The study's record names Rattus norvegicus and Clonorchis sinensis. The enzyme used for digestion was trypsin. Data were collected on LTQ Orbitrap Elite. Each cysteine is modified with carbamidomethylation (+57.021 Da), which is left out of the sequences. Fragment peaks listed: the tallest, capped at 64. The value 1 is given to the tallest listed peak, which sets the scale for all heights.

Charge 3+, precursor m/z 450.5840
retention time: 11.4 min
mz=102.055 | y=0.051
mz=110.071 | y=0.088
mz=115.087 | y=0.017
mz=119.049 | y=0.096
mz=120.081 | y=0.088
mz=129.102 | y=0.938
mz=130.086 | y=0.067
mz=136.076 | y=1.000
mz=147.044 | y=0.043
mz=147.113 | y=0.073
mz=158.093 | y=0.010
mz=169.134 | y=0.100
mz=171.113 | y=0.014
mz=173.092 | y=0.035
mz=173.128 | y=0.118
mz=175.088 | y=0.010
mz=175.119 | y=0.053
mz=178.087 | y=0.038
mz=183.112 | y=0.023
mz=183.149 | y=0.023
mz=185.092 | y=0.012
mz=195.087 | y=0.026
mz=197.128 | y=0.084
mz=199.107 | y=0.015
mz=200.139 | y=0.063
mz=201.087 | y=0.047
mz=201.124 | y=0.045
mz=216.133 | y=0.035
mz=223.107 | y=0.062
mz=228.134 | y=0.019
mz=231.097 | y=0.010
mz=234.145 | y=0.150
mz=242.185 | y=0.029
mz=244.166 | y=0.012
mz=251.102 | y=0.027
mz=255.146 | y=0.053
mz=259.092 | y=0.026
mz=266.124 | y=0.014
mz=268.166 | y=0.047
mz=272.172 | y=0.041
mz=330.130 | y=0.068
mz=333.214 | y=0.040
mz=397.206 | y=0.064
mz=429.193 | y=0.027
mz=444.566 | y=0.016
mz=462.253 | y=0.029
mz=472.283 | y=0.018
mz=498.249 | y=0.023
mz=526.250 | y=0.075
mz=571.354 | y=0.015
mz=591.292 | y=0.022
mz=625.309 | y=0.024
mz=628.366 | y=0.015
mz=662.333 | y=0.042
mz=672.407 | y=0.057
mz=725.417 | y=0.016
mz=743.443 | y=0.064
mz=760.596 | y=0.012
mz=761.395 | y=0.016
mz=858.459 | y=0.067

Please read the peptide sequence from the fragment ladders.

The precursor at m/z 450.5840, charge 3+, has a neutral mass of 1348.730 Da.

y series read C-terminus first; origin at water plus a proton (19.018):
y1 147.113: +128.095 = K
y2 234.145: +87.032 = S
y3 333.214: +99.069 = V
y4 462.253: +129.039 = E
y5 591.292: +129.039 = E
y6 662.333: +71.041 = A
y7 761.395: +99.062 = V
y8 858.459: +97.064 = P
How far from the last y ion to MH+? 491.28 = an unread stretch

Result: <gap 491.28>PVAEEVSK, incomplete where a mass is shown.

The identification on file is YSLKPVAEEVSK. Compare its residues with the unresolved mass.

491.28: YSLK, 491.274 by calculation
Whole peptide: calculated 1348.724 Da, measured 1348.730.

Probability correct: 99%
Fragment assignments: y1 = 147.113 | y2 = 234.145 | y3 = 333.214 | y4 = 462.253 | y5 = 591.292 | y6 = 662.333 | y7 = 761.395 | y8 = 858.459 | b2 = 251.102 | y1-H2O = 129.102 | y1-NH3 = 130.086 | y2-H2O = 216.133 | a2 = 223.107 | internal PVA = 268.166 | internal AEE = 330.130 | internal PVAE = 397.206 | internal PVAEE = 526.250 | immonium E = 102.055 | immonium Y = 136.076